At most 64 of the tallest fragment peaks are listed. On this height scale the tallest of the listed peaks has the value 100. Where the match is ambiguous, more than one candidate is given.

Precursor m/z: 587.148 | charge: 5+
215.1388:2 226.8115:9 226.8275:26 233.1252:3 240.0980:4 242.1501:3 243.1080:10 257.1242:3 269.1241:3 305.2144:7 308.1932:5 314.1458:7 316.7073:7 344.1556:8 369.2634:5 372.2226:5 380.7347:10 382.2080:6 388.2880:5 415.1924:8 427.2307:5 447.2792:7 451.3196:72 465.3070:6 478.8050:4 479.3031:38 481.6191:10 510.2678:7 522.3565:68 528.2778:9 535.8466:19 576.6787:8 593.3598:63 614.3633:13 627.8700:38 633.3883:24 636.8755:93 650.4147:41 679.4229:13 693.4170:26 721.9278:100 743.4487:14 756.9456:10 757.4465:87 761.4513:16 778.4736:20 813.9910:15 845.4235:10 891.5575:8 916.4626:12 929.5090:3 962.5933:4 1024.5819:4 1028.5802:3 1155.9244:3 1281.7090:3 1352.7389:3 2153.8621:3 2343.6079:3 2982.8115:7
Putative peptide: (+304.21)-K(+304.21)GYIN(+0.98)SLGALTGGQALQQAK(+304.21)
Probability correct: 99%
Modifications: a TMTpro tag on the N-terminus, a TMTpro tag on K1, deamidation on N5 and a TMTpro tag on K20 | Chemical formula: C112[13C]21H222N28[15N]6O38 | Explained intensity: 76% | Bond coverage: 15 of 19 | Measured neutral mass: 2930.704 Da
Ions assigned:
internal LT	215.1388
internal LQ	242.1501
internal GGQ	243.1080
internal QQ	257.1242
cleaved tag	305.2144
internal GGQA	314.1458
internal TGGQ	344.1556
b1++	369.2634
y1	451.3196
b3++	479.3031
y2	522.3565
b4++	535.8466
b5++	593.3598
b6-H2O++	627.8700
y3-NH3	633.3883
b6++	636.8755
y3	650.4147
b7++	693.4170
b8++	721.9278
b9++	757.4465
y4-NH3	761.4513
y4	778.4736
b10++	813.9910
y5	891.5575
y6	962.5933

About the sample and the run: Proteins were subjected to digestion with trypsin. These spectra were measured on Orbitrap Fusion Lumos.